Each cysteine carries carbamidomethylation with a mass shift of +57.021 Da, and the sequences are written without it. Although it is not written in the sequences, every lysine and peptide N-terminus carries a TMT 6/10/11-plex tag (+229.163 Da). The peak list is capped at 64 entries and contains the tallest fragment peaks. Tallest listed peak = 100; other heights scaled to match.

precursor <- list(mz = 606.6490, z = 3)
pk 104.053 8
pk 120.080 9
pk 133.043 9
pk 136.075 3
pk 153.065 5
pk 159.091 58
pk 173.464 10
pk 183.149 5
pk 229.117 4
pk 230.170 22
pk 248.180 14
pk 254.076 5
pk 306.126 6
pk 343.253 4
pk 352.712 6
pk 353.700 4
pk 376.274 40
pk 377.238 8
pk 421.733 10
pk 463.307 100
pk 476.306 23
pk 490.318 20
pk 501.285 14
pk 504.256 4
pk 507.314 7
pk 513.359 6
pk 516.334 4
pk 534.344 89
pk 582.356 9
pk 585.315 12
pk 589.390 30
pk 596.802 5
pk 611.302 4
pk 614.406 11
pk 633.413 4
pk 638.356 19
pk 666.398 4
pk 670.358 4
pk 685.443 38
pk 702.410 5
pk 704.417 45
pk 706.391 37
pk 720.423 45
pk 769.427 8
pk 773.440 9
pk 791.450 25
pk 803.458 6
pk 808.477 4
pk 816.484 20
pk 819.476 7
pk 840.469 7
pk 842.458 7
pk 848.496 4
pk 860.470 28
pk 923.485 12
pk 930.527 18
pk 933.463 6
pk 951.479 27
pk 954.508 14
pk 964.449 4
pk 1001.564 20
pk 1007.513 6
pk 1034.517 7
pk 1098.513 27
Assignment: FVIDSCM[+15.9949]WASK
Confidence: almost certain, 99%
Modifications: oxidation on M7; Precursor mass error: -0.3 ppm; Backbone bonds with an ion: 10 of 10; Protein: Exportin-1 C-terminal domain-containing protein (CTHT_0002400, G0RZB7); Position in protein: 836-846; Precursor neutral mass: 1816.925 Da; Order not shown by the fragments: none
Peaks accounted for: 104.053 [immonium M]; 120.080 [immonium F]; 133.043 [immonium C(cam)]; 159.091 [immonium W]; 229.117 [int(ID)]; 230.170 [tag ion]; 376.274 [y1+]; 377.238 [b1+]; 463.307 [y2+]; 476.306 [b2+]; 516.334 [y3-H2O+]; 534.344 [y3+]; 585.315 [parent-CH4SO+++]; 589.390 [b3+]; 702.410 [y4-H2O+]; 704.417 [b4+]; 720.423 [y4+]; 773.440 [b5-H2O+]; 791.450 [b5+]; 803.458 [y5-CH4SO+]; 923.485 [a6+]; 933.463 [b6-H2O+]; 951.479 [b6+]; 1034.517 [b7-CH4SO+]; 1098.513 [b7+]

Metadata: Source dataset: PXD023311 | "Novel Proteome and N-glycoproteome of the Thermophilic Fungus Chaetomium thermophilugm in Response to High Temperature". Taxon: Thermochaetoides thermophila. Recorded for this sample: strain: CGMCC 3.17990; material: mycelium; medium: CCM medium; time: 3 days growth; temperature: 30, 50 and 55 °C mixed in one TMT set; fraction: 17. The sample was digested using trypsin. These are HCD spectra acquired on Q Exactive Plus.